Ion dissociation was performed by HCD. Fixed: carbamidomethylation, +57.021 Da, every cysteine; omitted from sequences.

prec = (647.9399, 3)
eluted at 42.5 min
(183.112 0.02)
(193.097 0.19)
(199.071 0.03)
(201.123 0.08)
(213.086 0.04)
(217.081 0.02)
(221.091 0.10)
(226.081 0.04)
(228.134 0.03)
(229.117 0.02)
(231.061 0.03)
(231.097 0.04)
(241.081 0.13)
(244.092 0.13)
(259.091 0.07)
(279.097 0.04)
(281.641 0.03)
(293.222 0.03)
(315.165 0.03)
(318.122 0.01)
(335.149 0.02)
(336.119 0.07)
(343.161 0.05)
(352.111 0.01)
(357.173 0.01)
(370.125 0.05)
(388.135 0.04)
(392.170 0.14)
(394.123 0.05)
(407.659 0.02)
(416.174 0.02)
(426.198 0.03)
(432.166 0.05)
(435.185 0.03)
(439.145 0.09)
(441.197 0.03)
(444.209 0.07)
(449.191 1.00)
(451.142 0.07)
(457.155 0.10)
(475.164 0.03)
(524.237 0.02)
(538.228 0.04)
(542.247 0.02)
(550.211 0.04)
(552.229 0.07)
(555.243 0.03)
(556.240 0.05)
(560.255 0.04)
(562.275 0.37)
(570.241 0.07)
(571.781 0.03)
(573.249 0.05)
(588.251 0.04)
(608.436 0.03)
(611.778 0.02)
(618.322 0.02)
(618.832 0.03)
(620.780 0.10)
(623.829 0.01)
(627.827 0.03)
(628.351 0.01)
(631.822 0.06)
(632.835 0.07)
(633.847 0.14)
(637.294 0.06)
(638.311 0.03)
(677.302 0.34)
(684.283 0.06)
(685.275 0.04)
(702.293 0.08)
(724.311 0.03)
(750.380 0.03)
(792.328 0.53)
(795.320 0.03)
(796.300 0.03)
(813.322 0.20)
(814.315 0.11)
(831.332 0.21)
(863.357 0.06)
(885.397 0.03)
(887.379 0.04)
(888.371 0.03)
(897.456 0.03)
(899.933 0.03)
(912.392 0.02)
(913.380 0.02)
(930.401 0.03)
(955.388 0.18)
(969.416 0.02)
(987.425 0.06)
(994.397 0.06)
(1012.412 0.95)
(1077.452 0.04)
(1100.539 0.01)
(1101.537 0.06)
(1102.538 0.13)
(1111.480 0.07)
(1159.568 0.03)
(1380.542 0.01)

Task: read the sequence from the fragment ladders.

From precursor m/z 647.9399 and charge 3+, the neutral mass comes to 1940.798 Da.

y series, C-terminal end first, starting from the mass of water plus a proton (19.018):
y2 335.149: +316.131 = a mass that would fit C(+57.02) + R
y3 392.170: +57.021 = G
y4 449.191: +57.021 = G
y5 562.275: +113.084 = L/I
y6 677.302: +115.027 = D
y7 792.328: +115.026 = D
y8 955.388: +163.060 = Y
y9 1012.412: +57.024 = G
y10 1111.480: +99.068 = V
Beyond the last y ion, up to the whole peptide (MH+): 830.33 = a gap, not read here

Start at 1.007 (a proton) and follow the b series from the N-terminus:
b2 259.091: +258.084 = tentatively E + E
b3 388.135: +129.044 = E
b4 475.164: +87.029 = S
b5 588.251: +113.087 = L/I
b6 702.293: +114.042 = N
b7 831.332: +129.039 = E
b8 930.401: +99.069 = V
b9 987.425: +57.024 = G
b(n) 1380.542: +393.117 = a gap, not read here

So far the sequence reads [258.084 Da]ESLNEVGYDDLGG[316.131 Da], with masses in place of the unread parts. L = Leu or Ile.

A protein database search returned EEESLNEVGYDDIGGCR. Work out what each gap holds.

EE accounts for the 258.084 gap (calc. 258.085).
C(cam)R accounts for the 316.131 gap (calc. 316.132).
Calculated mass 1940.806 Da; observed 1940.798 Da.

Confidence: 0.99
Peaks accounted for: {"y4": 449.191, "y9": 1012.412, "y7": 792.328, "y5": 562.275, "y6": 677.302, "b7": 831.332, "b7-H2O": 813.322, "int. GY-CO": 193.097, "y8": 955.388, "y3": 392.170, "b2-H2O": 241.081, "int. NE": 244.092, "b7-NH3": 814.315, "b4-H2O": 457.155, "int. GY": 221.091, "int. SL": 201.123, "b6": 702.293, "int. GYDD": 451.142, "b2": 259.091, "y10": 1111.480, "b5-H2O": 570.241, "int. GYD": 336.119, "int. ESLN": 444.209, "b6-H2O": 684.283, "y9-H2O": 994.397, "b9": 987.425, "int. NEV": 343.161, "int. YDD": 394.123, "b3-H2O": 370.125, "y10++": 556.240, "y4-NH3": 432.166, "b5": 588.251, "int. NE-H2O": 226.081, "a2": 231.097, "b3": 388.135, "int. YD": 279.097, "a5": 560.255, "int. ES-H2O": 199.071, "b8": 930.401, "int. VGYD": 435.185, "y5++": 281.641, "int. DD": 231.061, "int. LN": 228.134, "b4": 475.164, "int. SLN": 315.165, "b8-NH3": 913.380, "int. EV": 229.117, "y2": 335.149, "int. SL-H2O": 183.112, "int. ES": 217.081, "b8-H2O": 912.392, "b9-H2O": 969.416, "int. LNE": 357.173, "y2-NH3": 318.122, "b12": 1380.542}